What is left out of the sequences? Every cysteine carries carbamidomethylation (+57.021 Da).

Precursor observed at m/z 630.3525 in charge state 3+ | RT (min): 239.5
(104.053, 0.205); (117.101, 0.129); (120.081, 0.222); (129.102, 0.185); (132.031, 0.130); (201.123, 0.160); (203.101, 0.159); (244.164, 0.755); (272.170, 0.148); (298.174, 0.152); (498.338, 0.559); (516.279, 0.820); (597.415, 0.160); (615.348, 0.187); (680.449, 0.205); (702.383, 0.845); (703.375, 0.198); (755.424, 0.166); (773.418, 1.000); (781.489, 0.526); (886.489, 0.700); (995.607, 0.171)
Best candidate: TTLTAALTMVLASVGGSAPK
Probability correct: 0.90
Mods: none
Matched intensity: 66%
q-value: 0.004
Measured neutral mass: 1888.036 Da
Stretches of unproven order: L3-V10, G15-A18, P19-K20
Labelled peaks:
244.164	y2
516.279	y6
615.348	y7
702.383	y8
773.418	y9
886.489	y10
203.101	b2
129.102	y1-H2O
298.174	b3-H2O
755.424	b8-H2O
104.053	imm. M

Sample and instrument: enzyme=trypsin. Instrument used: Q Exactive.